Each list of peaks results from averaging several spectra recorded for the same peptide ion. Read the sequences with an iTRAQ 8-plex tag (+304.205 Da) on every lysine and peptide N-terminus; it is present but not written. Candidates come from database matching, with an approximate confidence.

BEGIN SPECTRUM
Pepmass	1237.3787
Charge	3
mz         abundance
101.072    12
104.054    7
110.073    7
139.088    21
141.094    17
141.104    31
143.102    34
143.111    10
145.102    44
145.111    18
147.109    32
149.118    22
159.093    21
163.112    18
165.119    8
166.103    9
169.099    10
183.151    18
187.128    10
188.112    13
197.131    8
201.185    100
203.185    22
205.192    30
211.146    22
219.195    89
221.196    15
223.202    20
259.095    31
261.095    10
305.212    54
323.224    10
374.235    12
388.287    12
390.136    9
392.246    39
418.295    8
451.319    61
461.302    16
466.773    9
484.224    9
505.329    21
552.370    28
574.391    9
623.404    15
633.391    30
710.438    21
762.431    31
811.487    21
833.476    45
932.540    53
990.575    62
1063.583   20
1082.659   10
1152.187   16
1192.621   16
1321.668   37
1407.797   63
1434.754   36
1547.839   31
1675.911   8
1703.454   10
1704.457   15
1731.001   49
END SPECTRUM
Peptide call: SLQEAVMEEIIKPILPAEWLTSATK
ID confidence: 99%
Modified residues: only the fixed ones | Calculated mass: 3709.1144 Da | Backbone bonds with an ion: 18 of 24 | Protein's organism: Escherichia coli
Identified fragments:
| m/z | ion |
|---|---|
| 451.319 | y1 |
| 552.370 | y2 |
| 623.404 | y3 |
| 710.438 | y4 |
| 811.487 | y5 |
| 1407.797 | y10 |
| 1731.001 | y13 |
| 392.246 | b1 |
| 505.329 | b2 |
| 633.391 | b3 |
| 762.431 | b4 |
| 833.476 | b5 |
| 932.540 | b6 |
| 1063.583 | b7 |
| 1192.621 | b8 |
| 1321.668 | b9 |
| 1434.754 | b10 |
| 1547.839 | b11 |
| 990.575 | b12++ |
| 1152.187 | b15++ |
| 141.104 | internal-PA-CO |
| 169.099 | internal-PA |
| 183.151 | internal-PI-CO |
| 211.146 | internal-PI |
| 259.095 | internal-EE |
| 261.095 | internal-ME |
| 390.136 | internal-MEE |
| 484.224 | internal-PAEW |
| 101.072 | imm Q |
| 104.054 | imm M |
| 159.093 | imm W |
| 305.212 | intact tag |

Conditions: Derived from Escherichia coli. Peptide fragmentation: HCD.